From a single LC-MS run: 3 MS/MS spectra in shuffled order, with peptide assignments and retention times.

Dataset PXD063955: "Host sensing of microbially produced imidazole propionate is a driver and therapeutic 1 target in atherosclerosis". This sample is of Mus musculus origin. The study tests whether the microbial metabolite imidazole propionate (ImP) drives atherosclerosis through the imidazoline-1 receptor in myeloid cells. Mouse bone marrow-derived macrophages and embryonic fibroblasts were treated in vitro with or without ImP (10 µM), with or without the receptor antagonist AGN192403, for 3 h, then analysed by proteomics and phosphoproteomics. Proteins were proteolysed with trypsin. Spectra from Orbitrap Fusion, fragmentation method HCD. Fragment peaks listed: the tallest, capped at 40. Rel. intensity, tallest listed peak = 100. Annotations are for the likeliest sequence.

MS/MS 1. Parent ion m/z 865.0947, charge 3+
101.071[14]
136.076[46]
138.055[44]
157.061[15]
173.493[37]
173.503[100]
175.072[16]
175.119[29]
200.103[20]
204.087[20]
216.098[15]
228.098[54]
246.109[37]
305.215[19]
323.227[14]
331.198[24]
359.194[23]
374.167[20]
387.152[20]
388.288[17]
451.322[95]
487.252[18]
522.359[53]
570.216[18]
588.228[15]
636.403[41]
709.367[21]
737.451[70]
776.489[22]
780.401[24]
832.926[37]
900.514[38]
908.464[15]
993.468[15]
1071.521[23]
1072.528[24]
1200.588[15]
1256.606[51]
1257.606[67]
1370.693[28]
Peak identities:
y1 +K[+304.2071] 451.322
y2 +A 522.359
y3 +N 636.403
y4 +T 737.451
y5 +Y 900.514
b2 +SS 175.072
b3 +A 246.109
b4 +Q 374.167
b5 +L 487.252
b9 993.468
b2-H2O 157.061
b3-H2O 228.098
internal-AQ 200.103
internal-TN 216.098
internal-PSSD 387.152
internal-PSSDNS 588.228
imm(Q) 101.071
imm(Y) 136.076
tag ion 305.215
Top candidate: SSAQLQTNYPSSDNSLYTNAK[+304.2071]
Reliability: almost certain, 99%
Other possibilities: none
Eluted at 111.7 min

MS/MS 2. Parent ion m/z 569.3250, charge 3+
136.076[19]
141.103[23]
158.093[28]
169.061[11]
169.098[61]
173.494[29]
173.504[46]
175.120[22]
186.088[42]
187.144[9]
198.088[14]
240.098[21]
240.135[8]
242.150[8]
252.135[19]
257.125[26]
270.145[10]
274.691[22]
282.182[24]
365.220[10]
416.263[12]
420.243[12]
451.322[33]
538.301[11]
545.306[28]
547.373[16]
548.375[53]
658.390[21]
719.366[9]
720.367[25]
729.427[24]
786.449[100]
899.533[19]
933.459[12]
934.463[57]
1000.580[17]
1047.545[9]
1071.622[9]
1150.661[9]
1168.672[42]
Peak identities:
y1 +R 175.120
y3 +QL 416.263
y4 +E 545.306
y5 +L 658.390
y6 +A 729.427
y6^2 365.220
y7 +G 786.449
y8 +L 899.533
y9 +T 1000.580
y10 +A 1071.622
y11 +P 1168.672
b2 +NA 186.088
b3 +A 257.125
b6 +PAL 538.301
y11-H2O 1150.661
b2-NH3 169.061
b3-NH3 240.098
a2 158.093
internal-AP-CO 141.103
internal-AP 169.098
internal-AAP 240.135
internal-QL 242.150
internal-PAT-H2O 252.135
internal-PAT 270.145
internal-PAL 282.182
Top candidate: NAAPALPATLGALEQLR
Reliability: almost certain, 99%
Other possibilities: none
Eluted at 246.5 min

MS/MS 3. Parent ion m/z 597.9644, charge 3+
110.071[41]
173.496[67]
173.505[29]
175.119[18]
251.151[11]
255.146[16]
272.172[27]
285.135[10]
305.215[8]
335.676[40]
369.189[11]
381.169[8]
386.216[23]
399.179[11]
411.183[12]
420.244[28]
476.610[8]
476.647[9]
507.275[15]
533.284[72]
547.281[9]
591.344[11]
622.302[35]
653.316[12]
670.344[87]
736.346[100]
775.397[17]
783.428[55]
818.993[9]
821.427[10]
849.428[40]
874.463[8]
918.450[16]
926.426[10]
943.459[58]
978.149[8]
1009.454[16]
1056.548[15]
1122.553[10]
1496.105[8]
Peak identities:
y1 +R 175.119
y2 +P 272.172
y3 +N 386.216
y4 +F 533.284
y5 +H 670.344
y5^2 335.676
y6 +L 783.428
y7 +C[+57.0215] 943.459
y8 +L 1056.548
b1 +[+304.2071]-D 420.244
b2 +S 507.275
b3 +N[+0.9840] 622.302
b4 +N 736.346
b5 +L 849.428
b6 +C[+57.0215] 1009.454
b7 +L 1122.553
y2-NH3 255.146
y3-NH3 369.189
y5-NH3 653.316
y7-NH3 926.426
internal-LH 251.151
internal-HF 285.135
internal-HFN 399.179
internal-C[+57.0215]LH 411.183
imm(H) 110.071
tag ion 305.215
Top candidate: [+304.2071]-DSN[+0.9840]NLC[+57.0215]LHFNPR
Reliability: highly likely, 95%
Other possibilities: none
Eluted at 112.8 min